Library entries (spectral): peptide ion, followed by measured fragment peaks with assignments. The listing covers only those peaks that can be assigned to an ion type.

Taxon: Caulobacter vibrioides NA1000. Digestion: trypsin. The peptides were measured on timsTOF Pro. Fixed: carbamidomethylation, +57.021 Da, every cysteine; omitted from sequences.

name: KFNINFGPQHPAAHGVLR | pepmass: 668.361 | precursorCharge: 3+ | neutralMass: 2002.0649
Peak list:
[444.292,28] y4+
[581.359,16] y5+
[592.304,45] b10++
[652.389,36] y6+
[723.429,18] y7+
[820.479,288] y8+
[957.537,11] y9+
[1500.772,58] y14+
[1727.907,88] y16+
[1874.994,50] y17+
[2003.075,999] p+
Probability correct: 99%

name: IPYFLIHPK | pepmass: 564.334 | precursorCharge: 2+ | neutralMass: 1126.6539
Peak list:
[235.117,15] internal HP
[244.163,107] y2+
[261.122,112] internal PY
[261.159,13] internal FL
[311.137,25] internal YF
[363.212,89] y3-H2O+
[364.235,32] internal LIH
[374.208,50] b3+
[381.225,152] y3+
[408.191,173] internal PYF
[424.225,45] internal YFL
[494.310,102] y4+
[511.301,139] internal FLIH
[521.277,185] b4+
[537.306,16] internal YFLI
[606.364,29] a5+
[607.393,167] y5+
[634.359,97] b5+
[754.460,581] y6+
[771.419,110] internal PYFLIH
[884.512,21] b7+
[917.518,356] y7+
[1014.576,999] y8+
[1127.663,155] p+
Probability correct: 99%

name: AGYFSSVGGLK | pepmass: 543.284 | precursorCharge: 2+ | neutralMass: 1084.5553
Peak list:
[473.311,88] y5+
[507.772,207] y10++
[560.344,195] y6+
[629.359,201] y7-H2O+
[647.375,790] y7+
[794.444,999] y8+
[1085.574,599] p+
Probability correct: 99%